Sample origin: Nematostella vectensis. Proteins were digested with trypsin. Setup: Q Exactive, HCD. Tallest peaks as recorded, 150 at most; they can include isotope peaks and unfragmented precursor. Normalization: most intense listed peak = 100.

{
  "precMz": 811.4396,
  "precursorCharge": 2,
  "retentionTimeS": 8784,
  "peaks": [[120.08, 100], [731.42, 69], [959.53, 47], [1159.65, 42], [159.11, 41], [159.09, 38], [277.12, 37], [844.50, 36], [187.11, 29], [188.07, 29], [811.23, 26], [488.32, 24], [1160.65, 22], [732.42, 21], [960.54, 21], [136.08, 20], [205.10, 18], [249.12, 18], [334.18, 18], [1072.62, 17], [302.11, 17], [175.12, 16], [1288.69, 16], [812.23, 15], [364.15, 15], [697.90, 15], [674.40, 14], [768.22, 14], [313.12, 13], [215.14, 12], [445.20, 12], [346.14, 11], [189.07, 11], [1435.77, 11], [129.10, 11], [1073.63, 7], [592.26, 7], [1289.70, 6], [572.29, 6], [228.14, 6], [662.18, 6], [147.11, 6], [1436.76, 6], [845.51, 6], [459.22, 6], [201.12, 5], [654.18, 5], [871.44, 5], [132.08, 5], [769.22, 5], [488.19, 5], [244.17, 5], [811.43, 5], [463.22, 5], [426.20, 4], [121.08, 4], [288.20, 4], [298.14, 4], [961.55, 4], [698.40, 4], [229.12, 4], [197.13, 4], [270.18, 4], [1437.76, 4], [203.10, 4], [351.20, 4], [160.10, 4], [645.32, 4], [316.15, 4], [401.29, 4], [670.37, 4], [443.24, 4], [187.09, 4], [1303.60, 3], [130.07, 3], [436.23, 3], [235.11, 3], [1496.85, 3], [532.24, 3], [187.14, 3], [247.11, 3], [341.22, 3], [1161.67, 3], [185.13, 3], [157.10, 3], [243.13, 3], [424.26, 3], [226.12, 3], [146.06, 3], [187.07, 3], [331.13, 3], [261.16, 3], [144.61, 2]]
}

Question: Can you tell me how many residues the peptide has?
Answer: Its length is 14 residues.

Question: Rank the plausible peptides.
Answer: {"SVFESLDIGWSLLR": 0.99}

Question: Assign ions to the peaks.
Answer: 175.12 y1, 288.20 y2, 401.29 y3, 488.32 y4, 674.40 y5, 731.42 y6, 844.50 y7, 959.53 y8, 1072.62 y9, 1159.65 y10, 1288.69 y11, 1435.77 y12, 187.11 b2, 334.18 b3, 463.22 b4, 532.24 b5-18, 645.32 b6-18, 159.11 a2, 201.12 int SL, 229.12 int LD, 249.12 int FE-28, 277.12 int FE, 298.14 int SLD-18, 316.15 int SLD, 346.14 int FES-18, 364.15 int FES, 120.08 F immonium, 159.09 W immonium, 121.08 F immonium isotope, 160.10 W immonium isotope, 732.42 y6 isotope, 845.51 y7 isotope, 960.54 y8 isotope, 961.55 y8 2nd isotope, 1073.63 y9 isotope, 1160.65 y10 isotope, 1289.70 y11 isotope, 1436.76 y12 isotope, 1437.76 y12 2nd isotope

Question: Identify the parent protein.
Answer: Vacuolar proton pump subunit B (NEMVEDRAFT_v1g99968, A7S0L1), residues 453 to 466.

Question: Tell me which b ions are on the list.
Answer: b2, b3 and b4.